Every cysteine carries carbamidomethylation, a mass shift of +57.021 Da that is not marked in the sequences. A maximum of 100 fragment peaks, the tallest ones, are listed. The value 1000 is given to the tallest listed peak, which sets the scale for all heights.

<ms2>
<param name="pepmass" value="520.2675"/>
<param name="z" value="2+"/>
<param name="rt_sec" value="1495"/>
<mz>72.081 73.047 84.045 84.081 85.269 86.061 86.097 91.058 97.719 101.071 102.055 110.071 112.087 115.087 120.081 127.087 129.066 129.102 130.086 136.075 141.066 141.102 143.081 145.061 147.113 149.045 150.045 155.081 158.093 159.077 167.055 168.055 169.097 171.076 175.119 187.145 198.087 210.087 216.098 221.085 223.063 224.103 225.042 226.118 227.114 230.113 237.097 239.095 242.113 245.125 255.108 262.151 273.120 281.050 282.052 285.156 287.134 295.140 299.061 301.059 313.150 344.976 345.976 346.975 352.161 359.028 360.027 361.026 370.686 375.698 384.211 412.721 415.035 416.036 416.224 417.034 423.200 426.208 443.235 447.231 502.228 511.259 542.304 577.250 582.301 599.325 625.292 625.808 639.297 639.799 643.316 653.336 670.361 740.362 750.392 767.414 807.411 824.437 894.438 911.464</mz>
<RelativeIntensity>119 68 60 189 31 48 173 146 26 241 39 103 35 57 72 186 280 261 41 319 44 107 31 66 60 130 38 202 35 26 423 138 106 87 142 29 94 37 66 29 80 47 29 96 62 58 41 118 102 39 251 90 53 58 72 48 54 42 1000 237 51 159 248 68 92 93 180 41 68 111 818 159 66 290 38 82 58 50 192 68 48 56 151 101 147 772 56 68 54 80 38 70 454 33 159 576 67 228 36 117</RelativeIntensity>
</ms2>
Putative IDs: {"GASGPAGVRGPN": 0.99}
Molecular formula: C42H70N16O15
Error: -0.2 ppm
Explained intensity: 51%
Bonds covered: 9 of 11
Organism: Homo sapiens
Peak assignments:
Imm-V	72.081
a2	101.071
Imm-R-NH3	112.087
internal GP-CO	127.087
b2	129.066
internal AS-H2O	141.066
internal PA-CO	141.102
internal SG	145.061
internal GP	155.081
internal AS	159.077
internal PA	169.097
b3-H2O	198.087
b3	216.098
internal SGP-H2O	224.103
internal GPA	226.118
y2	230.113
internal SGP	242.113
a4	245.125
b4-H2O	255.108
b4	273.120
y3	287.134
internal ASGP	313.150
b5-H2O	352.161
y8-NH3²⁺	375.698
y8²⁺	384.211
y9²⁺	412.721
b6-H2O	423.200
y4-NH3	426.208
y4	443.235
y10-H2O²⁺	447.231
prec-H2O²⁺	511.259
y5	542.304
y6-NH3	582.301
y6	599.325
y7-NH3	653.336
y7	670.361
y8-NH3	750.392
y8	767.414
y9-NH3	807.411
y9	824.437
y10-NH3	894.438
y10	911.464

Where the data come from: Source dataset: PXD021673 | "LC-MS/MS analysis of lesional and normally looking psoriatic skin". The sample was taken from Homo sapiens. The sample: material: healthy skin; clinical group: healthy volunteer. Proteolysis: trypsin. The peptide ions were fragmented by HCD; the mass spectrometer was Q Exactive.